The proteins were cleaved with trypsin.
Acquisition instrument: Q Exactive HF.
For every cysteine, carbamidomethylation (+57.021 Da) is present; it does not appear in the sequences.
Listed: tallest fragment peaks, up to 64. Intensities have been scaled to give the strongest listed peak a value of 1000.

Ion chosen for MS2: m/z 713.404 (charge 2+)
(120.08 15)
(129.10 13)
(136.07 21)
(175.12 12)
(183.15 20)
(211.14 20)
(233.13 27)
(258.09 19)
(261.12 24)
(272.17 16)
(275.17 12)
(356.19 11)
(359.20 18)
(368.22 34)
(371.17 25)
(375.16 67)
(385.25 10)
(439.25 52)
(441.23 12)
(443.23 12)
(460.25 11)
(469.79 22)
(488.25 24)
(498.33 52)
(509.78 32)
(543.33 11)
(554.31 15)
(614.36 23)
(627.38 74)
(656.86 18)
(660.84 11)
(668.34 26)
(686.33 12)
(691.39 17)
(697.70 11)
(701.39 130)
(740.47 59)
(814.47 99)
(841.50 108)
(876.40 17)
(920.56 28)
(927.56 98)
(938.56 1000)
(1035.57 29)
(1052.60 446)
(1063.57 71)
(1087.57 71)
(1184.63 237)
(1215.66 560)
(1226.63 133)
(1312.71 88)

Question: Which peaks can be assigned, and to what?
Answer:
imm Y 136.07
y1 175.12
a2 183.15
b2 211.14
internal PY-28 233.13
internal PY 261.12
y2 272.17
b3-18 356.19
internal PYN 375.16
y3 385.25
internal PTLE 441.23
a4 460.25
y8(2+) 469.79
b4 488.25
y4 498.33
internal PTLEI 554.31
y5 627.38
y11(2+) 656.86
b6-18 668.34
y6 740.47
y7 841.50
y8-18 920.56
y8 938.56
y9-17 1035.57
y9 1052.60
y10 1215.66
y11 1312.71

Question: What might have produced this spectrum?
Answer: LPYNPTLEILPR, secure

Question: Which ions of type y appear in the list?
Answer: y1, y2, y3, y4, y5, y6, y7, y8, y9, y10 and y11.